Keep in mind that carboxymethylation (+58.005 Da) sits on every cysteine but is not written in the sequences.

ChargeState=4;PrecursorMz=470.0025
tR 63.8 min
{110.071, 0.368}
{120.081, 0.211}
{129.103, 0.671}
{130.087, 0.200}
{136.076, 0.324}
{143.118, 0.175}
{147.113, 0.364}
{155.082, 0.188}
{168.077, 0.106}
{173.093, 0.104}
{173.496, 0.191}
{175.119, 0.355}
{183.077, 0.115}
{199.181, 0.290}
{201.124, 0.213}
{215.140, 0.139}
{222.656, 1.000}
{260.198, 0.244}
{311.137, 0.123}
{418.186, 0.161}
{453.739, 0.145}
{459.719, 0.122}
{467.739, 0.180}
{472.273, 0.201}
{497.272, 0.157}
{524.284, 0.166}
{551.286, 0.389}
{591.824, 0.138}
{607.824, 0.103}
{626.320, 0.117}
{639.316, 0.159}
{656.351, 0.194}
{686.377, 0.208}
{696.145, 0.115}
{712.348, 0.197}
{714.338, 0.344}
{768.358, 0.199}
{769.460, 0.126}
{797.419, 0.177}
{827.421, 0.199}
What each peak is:
y1 175.119
y3^2 222.656
y8^2 472.273
b6 797.419
b7^2 467.739
b8^2 524.284
imm. H 110.071
Candidate: RPWTQQHLEAADIRR
Estimated confidence: 90%
Modifications: none
Monoisotopic mass: 1875.9816 Da
Precursor error: -0.4 ppm
Explained intensity: 27%
Backbone bonds with an ion: 5 of 14
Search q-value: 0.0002
Observed mass: 1875.981 Da
Residues the ladder does not order: R1-Q6, E9-D12, I13-R14

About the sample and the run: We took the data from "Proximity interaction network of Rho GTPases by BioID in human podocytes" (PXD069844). The sample derives from Homo sapiens. Recorded for this sample: material: immortalized podocytes, streptavidin pulldown; treatment: BioID bait Rac1; genotype: wild type. Protein digestion was performed with trypsin. MS/MS acquired on Orbitrap Fusion.